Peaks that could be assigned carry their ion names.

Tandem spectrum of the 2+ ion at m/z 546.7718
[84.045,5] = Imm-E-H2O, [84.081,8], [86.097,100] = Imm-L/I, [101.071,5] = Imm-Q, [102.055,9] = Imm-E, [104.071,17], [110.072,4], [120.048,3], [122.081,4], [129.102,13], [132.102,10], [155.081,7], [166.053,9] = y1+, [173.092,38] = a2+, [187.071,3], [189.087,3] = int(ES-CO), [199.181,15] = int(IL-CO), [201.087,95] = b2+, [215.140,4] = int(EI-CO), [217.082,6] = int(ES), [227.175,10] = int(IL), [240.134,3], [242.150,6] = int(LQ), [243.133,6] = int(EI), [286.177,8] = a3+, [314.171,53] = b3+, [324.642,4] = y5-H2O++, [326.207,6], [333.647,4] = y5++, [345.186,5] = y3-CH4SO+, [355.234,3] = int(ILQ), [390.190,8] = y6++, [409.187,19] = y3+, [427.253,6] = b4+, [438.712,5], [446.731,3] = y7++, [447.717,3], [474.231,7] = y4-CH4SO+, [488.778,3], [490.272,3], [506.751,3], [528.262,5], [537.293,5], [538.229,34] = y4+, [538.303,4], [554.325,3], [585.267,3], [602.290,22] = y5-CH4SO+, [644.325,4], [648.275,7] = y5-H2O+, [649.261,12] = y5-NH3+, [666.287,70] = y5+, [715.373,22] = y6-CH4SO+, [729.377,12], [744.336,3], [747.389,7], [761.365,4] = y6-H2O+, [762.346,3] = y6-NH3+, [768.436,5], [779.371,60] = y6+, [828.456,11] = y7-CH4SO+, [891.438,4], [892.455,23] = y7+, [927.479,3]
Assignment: AEILQESRM(ox) (confidence 99%)
Modified residues: oxidation on M9
Elemental formula: C44H77N13O17S
Calculated monoisotopic mass: 1091.5281 Da
Explained intensity: 82%
Bonds covered: 6 of 8
Species: Homo sapiens
Precursor neutral mass: 1091.529 Da
Order not fixed by the main ion series: A1-E2, S7-R8

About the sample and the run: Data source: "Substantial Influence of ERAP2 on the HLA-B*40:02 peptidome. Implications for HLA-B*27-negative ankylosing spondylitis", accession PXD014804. Source organism: Homo sapiens. The experiment did not involve protease digestion of the sample. Instrument: Q Exactive; fragmentation: HCD.